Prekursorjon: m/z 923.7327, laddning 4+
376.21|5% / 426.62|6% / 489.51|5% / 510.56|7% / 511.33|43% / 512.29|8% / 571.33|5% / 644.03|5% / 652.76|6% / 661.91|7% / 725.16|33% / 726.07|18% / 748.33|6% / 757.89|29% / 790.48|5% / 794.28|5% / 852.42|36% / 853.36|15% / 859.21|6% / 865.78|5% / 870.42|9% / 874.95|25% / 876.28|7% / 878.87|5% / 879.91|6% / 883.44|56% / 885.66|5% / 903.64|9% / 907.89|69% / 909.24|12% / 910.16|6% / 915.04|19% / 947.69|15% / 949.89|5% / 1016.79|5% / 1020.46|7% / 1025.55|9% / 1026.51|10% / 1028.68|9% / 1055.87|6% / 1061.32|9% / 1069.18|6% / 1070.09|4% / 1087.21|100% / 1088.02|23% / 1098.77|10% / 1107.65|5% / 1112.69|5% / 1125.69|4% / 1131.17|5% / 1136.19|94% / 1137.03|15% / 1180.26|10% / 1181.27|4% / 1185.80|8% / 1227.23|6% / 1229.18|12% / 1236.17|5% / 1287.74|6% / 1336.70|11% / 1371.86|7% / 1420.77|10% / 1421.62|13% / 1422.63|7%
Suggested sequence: (tmt)-APLPPM(ox)PASQSVPQDLAHIQERPAS(ph)C(cam)IVK(tmt)
Probability correct: 99%
Mods: a TMT 6/10/11-plex tag on the N-terminus, oxidation on M6, phosphorylation on S25, carbamidomethylation on C26 and a TMT 6/10/11-plex tag on K29; Precursor mass error: -0.4 ppm; Intensity explained: 56%; From protein: Cordon-bleu protein-like 1 (COBLL1, Q53SF7); Protein positions: 295-323; Protein's organism: Homo sapiens; Order not fixed by the main ion series: A1-L3, P4-M6, P7-A8, P13-E21, P23-S25, C26-V28
Labelled peaks: 376.21 (y1); 748.33 (y4); 1136.19 (y17 2+); 757.89 (y17 3+); 1185.80 (y18 2+); 1229.18 (y19 2+); 1336.70 (y21 2+); 1420.77 (y23 2+); 947.69 (y23 3+); 1061.32 (y26 3+); 511.33 (b3); 852.42 (b6); 1020.46 (b8); 1107.65 (b9); 1421.62 (b12); 1227.23 (b21 2+); 870.42 (b22 3+); 1180.26 (y19-H3PO4 2+); 1287.74 (y21-H3PO4 2+); 725.16 (y17-H3PO4 3+ or y16 3+); 909.24 (y22-H2O 3+ or y13 2+); 1028.68 (y26-H3PO4 3+ or y25 3+); 1087.21 (y17-H3PO4 2+ or y16 2+); 512.29 (b3 M+1); 853.36 (b6 M+1); 1422.63 (b12 M+1)

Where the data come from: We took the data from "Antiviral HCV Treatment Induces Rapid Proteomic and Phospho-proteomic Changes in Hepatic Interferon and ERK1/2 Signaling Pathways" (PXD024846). The sample material stems from Homo sapiens. Recorded for this sample: material: liver biopsy; clinical group: chronic hepatitis C virus infection; treatment: before and after direct-acting antiviral therapy mixed in TMT plex. Instrument of acquisition: Orbitrap Fusion. The fragment scans are low resolution (about ±0.5 m/z).